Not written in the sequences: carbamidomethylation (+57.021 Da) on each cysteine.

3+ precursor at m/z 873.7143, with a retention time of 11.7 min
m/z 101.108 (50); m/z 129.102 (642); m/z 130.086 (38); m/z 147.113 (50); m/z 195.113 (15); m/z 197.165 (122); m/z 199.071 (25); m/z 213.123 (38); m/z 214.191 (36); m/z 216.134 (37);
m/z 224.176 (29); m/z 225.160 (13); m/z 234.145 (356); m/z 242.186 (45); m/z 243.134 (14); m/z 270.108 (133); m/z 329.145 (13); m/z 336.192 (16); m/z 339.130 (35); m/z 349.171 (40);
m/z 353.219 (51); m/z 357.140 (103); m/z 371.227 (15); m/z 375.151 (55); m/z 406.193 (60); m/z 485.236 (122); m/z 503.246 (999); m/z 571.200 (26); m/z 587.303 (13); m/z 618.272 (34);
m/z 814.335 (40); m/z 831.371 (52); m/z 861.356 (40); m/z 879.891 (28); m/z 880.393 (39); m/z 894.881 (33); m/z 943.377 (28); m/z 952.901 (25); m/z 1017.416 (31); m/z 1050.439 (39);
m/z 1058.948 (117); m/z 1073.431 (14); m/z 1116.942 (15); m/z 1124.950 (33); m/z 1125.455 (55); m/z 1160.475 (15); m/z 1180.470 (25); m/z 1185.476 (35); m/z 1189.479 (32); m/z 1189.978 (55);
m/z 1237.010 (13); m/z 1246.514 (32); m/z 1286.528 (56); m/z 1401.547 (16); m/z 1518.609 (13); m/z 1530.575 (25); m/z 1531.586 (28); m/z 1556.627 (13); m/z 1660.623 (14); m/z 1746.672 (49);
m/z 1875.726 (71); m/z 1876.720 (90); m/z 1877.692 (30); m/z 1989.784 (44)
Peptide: KIESEEDTNQERSPDNEDPGDSK (prob. 99%)
Modified residues: none
Precursor mass error: -0.2 ppm
Share of listed intensity explained: 79%
Species: Mus musculus
Peak annotations: 147.113 -> y1, 234.145 -> y2, 349.171 -> y3, 406.193 -> y4, 503.246 -> y5, 618.272 -> y6, 861.356 -> y8, 1073.431 -> y10, 1160.475 -> y11, 894.881 -> y16++, 1124.950 -> y20++, 1189.479 -> y21++, 242.186 -> b2, 371.227 -> b3, 587.303 -> b5, 831.371 -> b7, 879.891 -> b15++, 1058.948 -> b18++, 1237.010 -> b22++, 129.102 -> y1-H2O, 130.086 -> y1-NH3, 216.134 -> y2-H2O, 485.236 -> y5-H2O, 1180.470 -> y21-H2O++, 224.176 -> b2-H2O, 225.160 -> b2-NH3, 353.219 -> b3-H2O, 1286.528 -> b11-NH3, 1050.439 -> b18-NH3++, 101.108 -> a1, 214.191 -> a2, 243.134 -> internal-IE, 270.108 -> internal-DPG, 357.140 -> internal-PGDS, 571.200 -> internal-PDNED, 880.393 -> b15++ 13C, 1125.455 -> y20++ 13C, 1189.978 -> y21++ 13C

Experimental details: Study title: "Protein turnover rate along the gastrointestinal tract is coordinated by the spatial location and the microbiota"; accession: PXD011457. The sample was sourced from Mus musculus. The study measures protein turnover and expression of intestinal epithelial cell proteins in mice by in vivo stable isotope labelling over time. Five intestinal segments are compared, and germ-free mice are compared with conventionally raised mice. Conditions of this sample: fraction: SAX fraction pH 3. Peptides were generated by digestion with trypsin. The peptide ions were fragmented by HCD.